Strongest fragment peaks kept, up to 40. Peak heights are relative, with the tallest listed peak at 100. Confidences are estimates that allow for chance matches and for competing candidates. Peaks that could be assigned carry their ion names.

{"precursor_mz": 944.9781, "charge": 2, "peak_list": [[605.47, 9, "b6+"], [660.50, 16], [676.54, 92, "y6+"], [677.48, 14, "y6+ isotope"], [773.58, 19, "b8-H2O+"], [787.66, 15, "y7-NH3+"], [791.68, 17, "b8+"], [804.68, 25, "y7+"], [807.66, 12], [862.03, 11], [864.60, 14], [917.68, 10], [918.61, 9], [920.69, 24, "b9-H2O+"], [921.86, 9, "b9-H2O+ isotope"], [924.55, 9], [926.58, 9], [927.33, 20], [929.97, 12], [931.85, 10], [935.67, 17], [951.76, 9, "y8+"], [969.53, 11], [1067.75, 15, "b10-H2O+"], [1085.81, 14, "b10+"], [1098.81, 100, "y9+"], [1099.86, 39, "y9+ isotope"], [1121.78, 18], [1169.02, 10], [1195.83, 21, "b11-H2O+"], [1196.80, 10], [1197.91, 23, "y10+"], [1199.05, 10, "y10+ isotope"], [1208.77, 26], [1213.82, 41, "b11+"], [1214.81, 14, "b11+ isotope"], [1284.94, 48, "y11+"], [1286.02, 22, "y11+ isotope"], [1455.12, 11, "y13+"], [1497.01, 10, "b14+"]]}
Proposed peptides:
#1 ATDFGLSVFFQPGEVFK	99%
Elemental formula: C91H129N19O25
Explained intensity: 73%
Cleavages seen: 8 of 16
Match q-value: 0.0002
Protein match: non-specific serine/threonine protein kinase (CPK5-1, D8QSK8)
Position in protein: 256-272
Precursor neutral mass: 1887.942 Da
Residues the ladder does not order: A1-F4, G5-L6, P12-E14, V15-K17

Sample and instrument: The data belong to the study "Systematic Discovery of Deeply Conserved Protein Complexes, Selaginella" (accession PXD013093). The sample originates from Selaginella moellendorffii. The protease here was trypsin. Acquisition was done on Orbitrap Fusion Lumos. Fragment masses are of low resolution, good to about 0.5 m/z.